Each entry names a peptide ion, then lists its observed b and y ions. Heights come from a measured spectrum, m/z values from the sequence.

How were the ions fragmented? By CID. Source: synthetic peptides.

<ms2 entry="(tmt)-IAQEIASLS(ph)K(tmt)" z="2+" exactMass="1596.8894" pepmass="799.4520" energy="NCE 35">
<mz>343.254 376.276 414.291 464.259 542.350 543.274 592.810 628.328 656.358 671.393 743.390 784.477 814.427 855.514 927.511 942.546 1055.630 1056.554 1222.628 1255.650</mz>
<intensity>45 88 12 3 11 24 7 6 10 46 100 58 6 43 18 20 14 6 17 30</intensity>
<annotation>"b1" "y1" "b2" "y6++" "b3" "y2" "y8++" "y9++" "y3" "b4" "y4" "b5" "y5" "b6" "y6" "b7" "b8" "y7" "b9" "y9"</annotation>
</ms2>

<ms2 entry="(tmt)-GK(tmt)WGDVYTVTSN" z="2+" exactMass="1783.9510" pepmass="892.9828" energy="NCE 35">
<mz>321.140 521.257 551.326 632.858 644.450 683.382 684.320 732.916 783.388 826.956 1002.577 1101.646 1264.709 1365.757 1464.825</mz>
<intensity>2 1 9 33 4 66 10 100 85 17 28 9 12 4 5</intensity>
<annotation>"y3" "y5" "b6++" "b7++" "b2" "b8++" "y6" "b9++" "y7" "b11++" "b5" "b6" "b7" "b8" "b9"</annotation>
</ms2>

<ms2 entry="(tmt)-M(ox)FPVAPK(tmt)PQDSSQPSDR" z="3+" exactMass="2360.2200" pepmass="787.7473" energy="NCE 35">
<mz>301.648 377.178 474.231 524.274 558.749 602.289 623.375 671.901 689.321 720.395 735.931 737.378 776.353 791.432 793.444 821.423 836.960 870.958 880.476 891.380 919.484 944.506 993.032 1094.061 1116.492 1245.743 1570.802 1641.839</mz>
<intensity>2 19 17 21 4 6 49 4 4 19 13 13 100 6 21 28 2 4 4 9 30 38 42 81 62 4 4 2</intensity>
<annotation>"y5++" "y3" "y4" "b2" "y10++" "y5" "b7++" "b8++" "y6" "b4" "b9++" "y11++" "y7" "b5" "b10++" "y13++" "b11++" "y14++" "b12++" "y8" "y15++" "b13++" "b14++" "b16++" "y10" "b7" "y12" "y13"</annotation>
</ms2>

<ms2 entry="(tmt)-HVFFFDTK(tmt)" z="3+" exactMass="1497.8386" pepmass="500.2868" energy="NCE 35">
<mz>233.652 239.165 296.679 367.229 376.276 380.721 466.298 477.323 511.768 517.281 562.292 592.350 613.366 739.419 760.434 886.487 907.503 1022.530</mz>
<intensity>1 3 1 44 49 5 24 73 76 4 34 100 69 35 56 7 6 1</intensity>
<annotation>"b2++" "y2++" "y3++" "b1" "y1" "b4++" "b2" "y2" "b6++" "y6++" "b7++" "y3" "b3" "y4" "b4" "y5" "b5" "b6"</annotation>
</ms2>

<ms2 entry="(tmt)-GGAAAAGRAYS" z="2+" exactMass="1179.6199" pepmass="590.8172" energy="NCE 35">
<mz>269.113 287.192 344.213 415.250 421.246 447.725 456.764 486.287 496.251 538.296 553.273 557.324 624.310 628.362 685.383 695.347 766.384 837.421 894.443 912.521</mz>
<intensity>6 6 8 17 85 1 24 26 2 100 7 49 9 32 18 13 14 6 11 1</intensity>
<annotation>"y2" "b1" "b2" "b3" "b8++" "y10++" "b9++" "b4" "y4" "b10++" "y5" "b5" "y6" "b6" "b7" "y7" "y8" "y9" "y10" "b9"</annotation>
</ms2>

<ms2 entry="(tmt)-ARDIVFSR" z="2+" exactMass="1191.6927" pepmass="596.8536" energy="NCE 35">
<mz>175.119 262.151 301.207 343.213 392.748 409.219 446.754 457.308 466.282 508.288 509.798 572.335 621.372 685.419 736.399 784.488 892.500 931.556 1018.588</mz>
<intensity>8 4 4 2 4 7 4 17 11 7 22 89 100 6 29 9 1 8 30</intensity>
<annotation>"y1" "y2" "b1" "b4++" "b5++" "y3" "y7++" "b2" "b6++" "y4" "b7++" "b3" "y5" "b4" "y6" "b5" "y7" "b6" "b7"</annotation>
</ms2>

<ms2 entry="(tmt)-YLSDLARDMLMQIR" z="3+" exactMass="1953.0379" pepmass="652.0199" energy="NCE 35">
<mz>393.234 416.262 506.318 524.803 547.302 567.300 582.317 593.350 623.842 660.386 681.355 704.379 708.377 724.871 769.899 781.413 791.427 821.461 833.928 890.470 892.498 906.454</mz>
<intensity>4 2 3 3 6 2 8 2 100 4 1 10 54 2 11 5 10 6 23 9 4 7</intensity>
<annotation>"b1" "y3" "b2" "b7++" "y4" "y9++" "b8++" "b3" "y10++" "y5" "y11++" "b10++" "b4" "y12++" "b11++" "y13++" "y6" "b5" "b12++" "b13++" "b6" "y7"</annotation>
</ms2>

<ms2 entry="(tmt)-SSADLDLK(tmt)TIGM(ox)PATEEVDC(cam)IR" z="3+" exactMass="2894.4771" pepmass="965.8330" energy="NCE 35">
<mz>448.234 590.298 644.879 662.329 695.403 751.945 780.456 791.372 818.409 853.974 938.018 1021.462 1039.545 1117.585 1153.600 1189.552 1224.633 1361.190 1393.609</mz>
<intensity>43 57 29 14 29 57 43 14 100 43 43 29 71 14 43 57 57 14 29</intensity>
<annotation>"y3" "b4" "b8++" "y5" "b9++" "b10++" "b11++" "y6" "b6" "b12++" "b14++" "y8" "y16++" "b17++" "y18++" "y10" "b19++" "b21++" "y12"</annotation>
</ms2>